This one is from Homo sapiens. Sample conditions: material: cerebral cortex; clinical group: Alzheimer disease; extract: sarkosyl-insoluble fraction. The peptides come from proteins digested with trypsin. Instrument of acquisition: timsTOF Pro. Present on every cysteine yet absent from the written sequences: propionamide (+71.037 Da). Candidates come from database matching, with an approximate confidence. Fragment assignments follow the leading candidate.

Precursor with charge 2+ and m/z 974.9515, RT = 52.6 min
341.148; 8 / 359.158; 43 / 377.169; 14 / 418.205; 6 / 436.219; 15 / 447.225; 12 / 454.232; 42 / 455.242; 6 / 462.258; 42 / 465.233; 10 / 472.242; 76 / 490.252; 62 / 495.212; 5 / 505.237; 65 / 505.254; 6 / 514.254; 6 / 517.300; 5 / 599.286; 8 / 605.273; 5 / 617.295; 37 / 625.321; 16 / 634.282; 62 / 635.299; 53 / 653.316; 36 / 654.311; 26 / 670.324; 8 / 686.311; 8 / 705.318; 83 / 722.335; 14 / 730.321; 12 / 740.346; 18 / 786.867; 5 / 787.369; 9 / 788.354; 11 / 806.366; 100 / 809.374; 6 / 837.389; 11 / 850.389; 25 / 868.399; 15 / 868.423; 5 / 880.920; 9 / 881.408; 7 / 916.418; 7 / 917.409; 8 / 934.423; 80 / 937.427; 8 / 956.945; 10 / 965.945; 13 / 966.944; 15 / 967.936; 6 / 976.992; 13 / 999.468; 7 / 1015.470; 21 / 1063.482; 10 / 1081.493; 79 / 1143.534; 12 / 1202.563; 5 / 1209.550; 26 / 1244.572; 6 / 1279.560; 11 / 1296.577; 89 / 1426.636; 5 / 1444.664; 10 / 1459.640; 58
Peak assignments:
806.366 y7
1296.577 y11
705.318 y6
934.423 y8
1081.493 y9
472.242 b5-H2O
505.237 y4
634.282 y5
490.252 b5
1459.640 y12
635.299 b6-H2O
359.158 b4-H2O
462.258 a5
653.316 b6
1209.550 y10
850.389 b8-H2O
1015.470 b9
740.346 b7
625.321 a6
868.399 b8
722.335 b7-H2O
377.169 b4
965.945 prec-H2O^2+
1143.534 b10
730.321 y12^2+
1279.560 y11-NH3
788.354 y7-H2O
837.389 y14^2+
1063.482 y9-H2O
465.233 int STLY
1444.664 b13
880.920 y15^2+
787.369 y13^2+ M+1
917.409 y8-NH3
916.418 y8-H2O
1244.572 b11
418.205 y3
605.273 y10^2+
1426.636 b13-H2O
786.867 y13^2+
Likeliest peptide: STSTLYSQFQTAESENR
Confidence: high
Modified residues: none; Monoisotopic mass: 1947.8810 Da; Error: +3.8 ppm; Cleavages seen: 13 of 16; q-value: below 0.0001; Protein match: Myotubularin-related protein 5 (SBF1, O95248); Protein's organism: Homo sapiens; Order taken from the database: S1-T2, E15-R17